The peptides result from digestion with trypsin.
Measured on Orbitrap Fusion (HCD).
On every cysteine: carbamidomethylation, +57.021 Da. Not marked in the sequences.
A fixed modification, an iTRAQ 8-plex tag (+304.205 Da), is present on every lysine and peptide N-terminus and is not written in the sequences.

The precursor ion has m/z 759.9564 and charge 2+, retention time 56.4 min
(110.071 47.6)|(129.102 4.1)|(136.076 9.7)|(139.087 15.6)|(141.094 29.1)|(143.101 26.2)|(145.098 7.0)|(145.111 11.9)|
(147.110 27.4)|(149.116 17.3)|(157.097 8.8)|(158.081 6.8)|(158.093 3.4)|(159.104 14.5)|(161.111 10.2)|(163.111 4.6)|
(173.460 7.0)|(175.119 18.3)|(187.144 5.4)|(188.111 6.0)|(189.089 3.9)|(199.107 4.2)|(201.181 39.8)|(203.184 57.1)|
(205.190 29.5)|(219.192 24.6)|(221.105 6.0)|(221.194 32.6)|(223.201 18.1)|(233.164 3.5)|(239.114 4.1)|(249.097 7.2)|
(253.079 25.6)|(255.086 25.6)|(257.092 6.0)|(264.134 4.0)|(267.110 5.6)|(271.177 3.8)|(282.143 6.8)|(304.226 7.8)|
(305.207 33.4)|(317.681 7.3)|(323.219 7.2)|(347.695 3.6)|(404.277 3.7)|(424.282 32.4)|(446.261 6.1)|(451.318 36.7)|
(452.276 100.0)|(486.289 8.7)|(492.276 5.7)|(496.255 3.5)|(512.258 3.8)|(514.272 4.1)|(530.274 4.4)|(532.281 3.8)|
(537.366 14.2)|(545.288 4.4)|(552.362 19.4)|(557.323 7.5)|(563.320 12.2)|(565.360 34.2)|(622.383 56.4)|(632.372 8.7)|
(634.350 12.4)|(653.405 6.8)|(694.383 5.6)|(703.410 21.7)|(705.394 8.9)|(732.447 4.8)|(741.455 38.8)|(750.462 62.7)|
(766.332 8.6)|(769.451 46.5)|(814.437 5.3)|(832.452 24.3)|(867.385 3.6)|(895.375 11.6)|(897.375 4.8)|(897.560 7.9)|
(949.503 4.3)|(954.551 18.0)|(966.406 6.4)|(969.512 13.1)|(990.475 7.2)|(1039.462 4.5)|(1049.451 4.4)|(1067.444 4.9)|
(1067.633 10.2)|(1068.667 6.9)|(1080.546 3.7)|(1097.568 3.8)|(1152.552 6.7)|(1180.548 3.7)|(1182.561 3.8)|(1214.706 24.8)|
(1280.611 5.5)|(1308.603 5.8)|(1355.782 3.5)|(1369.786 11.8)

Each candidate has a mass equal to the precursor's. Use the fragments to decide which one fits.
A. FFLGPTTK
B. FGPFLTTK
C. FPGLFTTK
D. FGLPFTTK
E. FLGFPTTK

Answer: E
Counting the matched b and y ions gives 7 for A, 5 for B, 5 for C, 6 for D and 10 for E.

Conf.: 0.99
Peak labels:
ion	m/z
b1	452.276
y4	750.462
b3	622.383
b4	769.451
a4	741.455
y1	451.318
b2	565.360
a1	424.282
y2	552.362
y6	954.551
a2	537.366
y7	1067.633
y3	653.405
y4-H2O	732.447